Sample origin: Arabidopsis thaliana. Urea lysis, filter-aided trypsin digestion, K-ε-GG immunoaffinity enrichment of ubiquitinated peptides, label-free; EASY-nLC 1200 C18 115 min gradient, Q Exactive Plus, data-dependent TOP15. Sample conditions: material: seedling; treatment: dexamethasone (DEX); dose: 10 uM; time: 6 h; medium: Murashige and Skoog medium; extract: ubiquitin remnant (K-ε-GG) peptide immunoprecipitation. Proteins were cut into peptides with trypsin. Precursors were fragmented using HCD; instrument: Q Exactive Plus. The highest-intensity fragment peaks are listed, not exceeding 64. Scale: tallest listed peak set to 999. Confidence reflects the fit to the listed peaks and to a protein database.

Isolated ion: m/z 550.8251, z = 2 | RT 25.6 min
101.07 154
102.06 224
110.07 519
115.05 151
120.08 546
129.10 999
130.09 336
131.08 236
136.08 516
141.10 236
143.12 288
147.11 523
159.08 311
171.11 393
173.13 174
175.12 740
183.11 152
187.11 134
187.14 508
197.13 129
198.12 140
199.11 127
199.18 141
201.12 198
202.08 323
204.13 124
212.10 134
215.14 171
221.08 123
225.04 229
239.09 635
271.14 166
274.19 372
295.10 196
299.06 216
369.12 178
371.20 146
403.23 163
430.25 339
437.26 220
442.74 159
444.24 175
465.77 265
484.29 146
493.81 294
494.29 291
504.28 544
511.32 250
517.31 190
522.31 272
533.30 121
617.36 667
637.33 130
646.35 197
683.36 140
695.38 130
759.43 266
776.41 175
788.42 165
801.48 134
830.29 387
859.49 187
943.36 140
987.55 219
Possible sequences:
  LGAK(+114.04)LTEVR (firm, 99%)
Molecular formula: C47H85N15O15 | Calculated mass: 1099.6350 Da | Error: +0.6 ppm | Share of listed intensity explained: 29% | Bonds covered: 8 of 8 | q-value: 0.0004 | Residues whose order the peaks leave open: none
Assigned peaks: 175.12 [y1 +R], 274.19 [y2 +V], 403.23 [y3 +E], 504.28 [y4 +T], 617.36 [y5 +L], 859.49 [y6 +K(+114.04)], 430.25 [y6^2+], 465.77 [y7^2+ +A], 987.55 [y8 +G], 494.29 [y8^2+], 171.11 [b2 +LG], 484.29 [b4 +AK(+114.04)], 143.12 [a2], 371.20 [GAK(+114.04) internal], 102.06 [immonium E]